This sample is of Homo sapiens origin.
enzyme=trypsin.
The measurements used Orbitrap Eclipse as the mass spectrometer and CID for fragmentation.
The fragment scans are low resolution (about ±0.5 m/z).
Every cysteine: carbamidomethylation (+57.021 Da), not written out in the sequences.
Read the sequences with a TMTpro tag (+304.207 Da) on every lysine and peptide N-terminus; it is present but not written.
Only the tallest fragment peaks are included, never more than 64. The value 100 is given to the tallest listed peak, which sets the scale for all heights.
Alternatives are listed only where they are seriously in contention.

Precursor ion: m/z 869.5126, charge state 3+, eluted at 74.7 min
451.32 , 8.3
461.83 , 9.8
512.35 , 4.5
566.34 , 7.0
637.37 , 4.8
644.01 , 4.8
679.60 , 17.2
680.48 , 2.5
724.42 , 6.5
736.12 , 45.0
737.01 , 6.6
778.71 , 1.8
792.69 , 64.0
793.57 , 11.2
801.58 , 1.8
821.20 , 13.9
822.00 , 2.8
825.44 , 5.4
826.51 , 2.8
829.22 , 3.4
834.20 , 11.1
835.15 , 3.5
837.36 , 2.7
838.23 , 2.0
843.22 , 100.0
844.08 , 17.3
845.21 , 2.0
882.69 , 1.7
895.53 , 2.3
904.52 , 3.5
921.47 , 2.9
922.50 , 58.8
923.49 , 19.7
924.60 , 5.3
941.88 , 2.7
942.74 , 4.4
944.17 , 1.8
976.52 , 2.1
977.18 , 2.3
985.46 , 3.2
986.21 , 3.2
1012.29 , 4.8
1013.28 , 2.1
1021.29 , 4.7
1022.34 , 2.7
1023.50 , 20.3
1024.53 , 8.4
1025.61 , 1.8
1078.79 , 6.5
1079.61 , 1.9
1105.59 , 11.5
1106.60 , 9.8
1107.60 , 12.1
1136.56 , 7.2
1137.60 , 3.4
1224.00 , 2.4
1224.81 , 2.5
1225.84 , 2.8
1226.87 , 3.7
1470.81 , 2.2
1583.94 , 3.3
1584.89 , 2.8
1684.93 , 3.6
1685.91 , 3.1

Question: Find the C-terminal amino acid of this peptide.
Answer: Lysine (K).

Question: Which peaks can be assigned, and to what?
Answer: b13++ (843.22); b12++ (792.69); y6 (922.50); b11++ (736.12); y7 (1023.50); y6 iso1 (923.49); b10++ (679.60); b13-H2O++ (834.20); y6++ (461.83); y7 iso1 (1024.53); y1 (451.32); y8 (1136.56); y2 (566.34); b18++ (1078.79); y4 (724.42); y5 (825.44); y3 (637.37); b9++ (644.01); b17++ (1021.29); y7++ (512.35); b13 (1684.93); y6-H2O (904.52); y8 iso1 (1137.60); b12 (1583.94); b13 iso1 (1685.91); b12 iso1 (1584.89); y5 iso1 (826.51); b11 (1470.81); b16-H2O++ (976.52)

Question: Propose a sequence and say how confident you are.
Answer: RPLMVLGSQALLTPTSADK, 99%